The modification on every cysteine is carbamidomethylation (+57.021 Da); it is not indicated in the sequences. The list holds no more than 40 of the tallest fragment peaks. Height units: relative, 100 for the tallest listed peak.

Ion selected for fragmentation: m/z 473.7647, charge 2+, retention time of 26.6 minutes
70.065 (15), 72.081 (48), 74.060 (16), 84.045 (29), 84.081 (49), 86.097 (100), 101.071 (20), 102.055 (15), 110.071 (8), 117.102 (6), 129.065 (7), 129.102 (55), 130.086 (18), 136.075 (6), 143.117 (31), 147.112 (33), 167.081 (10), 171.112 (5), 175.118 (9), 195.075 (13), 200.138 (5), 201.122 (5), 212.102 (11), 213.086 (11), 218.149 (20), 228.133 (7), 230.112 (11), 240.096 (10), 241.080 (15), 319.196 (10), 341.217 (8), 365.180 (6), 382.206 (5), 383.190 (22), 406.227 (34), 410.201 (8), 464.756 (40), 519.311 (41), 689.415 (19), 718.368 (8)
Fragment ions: y1 +K 147.112, y2 +A 218.149, y3 +T 319.196, y4 +S 406.227, y5 +I 519.311, y7 +GI 689.415, y1-H2O 129.102, y1-NH3 130.086, y2-H2O 200.138, y2-NH3 201.122, b2-H2O 240.096, b2-NH3 241.080, b4-H2O 410.201, a1 101.071, a2 230.112, precursor-H2O++ 464.756, int. GI-CO 143.117, int. GI 171.112, immonium T 74.060, immonium E-H2O 84.045, immonium K-NH3 84.081, immonium L/I 86.097, immonium E 102.055
Peptide: QEGIISTAK
Probability correct: 0.99
PTMs: none; Elemental formula: C40H71N11O15; Explained intensity: 75%; Bonds covered: 6 of 8; From protein: Cadherin-1 (CDH1, A0A0E3DBY0); Location: 456-464; Precursor neutral mass: 945.515 Da

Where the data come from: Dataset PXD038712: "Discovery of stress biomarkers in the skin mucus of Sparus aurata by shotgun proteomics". Sample species: Sparus aurata. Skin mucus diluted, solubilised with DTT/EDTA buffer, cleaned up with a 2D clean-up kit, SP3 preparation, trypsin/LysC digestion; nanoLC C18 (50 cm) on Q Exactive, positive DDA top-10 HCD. Sample conditions: material: skin mucus; treatment: hypoxia. Protease: trypsin. Instrument = Q Exactive.